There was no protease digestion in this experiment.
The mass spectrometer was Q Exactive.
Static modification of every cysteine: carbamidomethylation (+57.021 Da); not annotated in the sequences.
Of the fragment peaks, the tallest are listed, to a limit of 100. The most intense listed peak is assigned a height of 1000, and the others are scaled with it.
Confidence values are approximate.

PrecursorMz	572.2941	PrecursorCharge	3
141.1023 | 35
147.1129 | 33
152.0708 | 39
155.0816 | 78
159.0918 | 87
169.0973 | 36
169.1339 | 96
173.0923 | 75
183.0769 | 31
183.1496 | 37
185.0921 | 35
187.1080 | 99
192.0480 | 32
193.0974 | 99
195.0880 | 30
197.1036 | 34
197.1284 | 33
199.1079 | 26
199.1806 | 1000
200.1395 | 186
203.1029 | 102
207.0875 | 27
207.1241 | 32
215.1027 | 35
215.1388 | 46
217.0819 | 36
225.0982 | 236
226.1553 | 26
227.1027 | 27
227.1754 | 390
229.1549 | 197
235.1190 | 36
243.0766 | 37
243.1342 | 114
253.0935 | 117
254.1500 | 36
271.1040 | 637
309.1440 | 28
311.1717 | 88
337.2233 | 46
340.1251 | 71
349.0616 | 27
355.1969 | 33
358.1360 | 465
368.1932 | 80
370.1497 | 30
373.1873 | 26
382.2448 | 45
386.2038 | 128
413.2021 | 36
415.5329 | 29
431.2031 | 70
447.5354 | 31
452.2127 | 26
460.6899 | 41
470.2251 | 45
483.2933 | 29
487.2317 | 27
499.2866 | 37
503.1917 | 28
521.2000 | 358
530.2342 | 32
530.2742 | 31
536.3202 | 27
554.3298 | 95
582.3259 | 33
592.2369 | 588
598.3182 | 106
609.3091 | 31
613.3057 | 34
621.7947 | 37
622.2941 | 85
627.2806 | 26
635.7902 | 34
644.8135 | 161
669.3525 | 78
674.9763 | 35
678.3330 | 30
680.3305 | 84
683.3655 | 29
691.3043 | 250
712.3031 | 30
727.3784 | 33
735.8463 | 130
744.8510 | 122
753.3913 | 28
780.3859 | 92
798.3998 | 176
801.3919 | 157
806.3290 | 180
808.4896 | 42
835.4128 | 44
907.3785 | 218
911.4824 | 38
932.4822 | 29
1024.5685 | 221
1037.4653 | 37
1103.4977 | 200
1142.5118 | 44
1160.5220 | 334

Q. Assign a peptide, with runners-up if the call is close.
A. LLEAKGPVTDVAYSHD
Certainty: firm
Not ruled out: n/a

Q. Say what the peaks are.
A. 155.08 = int. GP, 169.13 = int. PV-CO, 187.11 = int. DV-CO, 197.10 = int. SH-CO, 197.13 = int. PV, 199.18 = a2+, 200.14 = int. AK, 207.09 = int. SH-H2O, 215.10 = int. DV, 215.14 = int. LE-CO, 217.08 = int. TD, 225.10 = int. SH, 227.18 = b2+, 243.13 = int. LE, 253.09 = y2-H2O+, 254.15 = int. GPV, 271.10 = y2+, 340.13 = y3-H2O+, 355.20 = int. GPVT, 358.14 = y3+, 382.24 = int. KGPV, 386.20 = int. EAKG, 413.20 = int. PVTD, 503.19 = y4-H2O+, 521.20 = y4+, 592.24 = y5+, 644.81 = y12++, 680.33 = y13++, 691.30 = y6+, 735.85 = y14-H2O++, 744.85 = y14++, 801.39 = y15++, 806.33 = y7+, 808.49 = b8+, 907.38 = y8+, 1024.57 = b10+, 1103.50 = y10+, 1142.51 = y11-H2O+, 1160.52 = y11+

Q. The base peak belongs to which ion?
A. m/z 199.1806 is due to a2+, that is, the first 2 residues (LL), charge 1+, minus CO.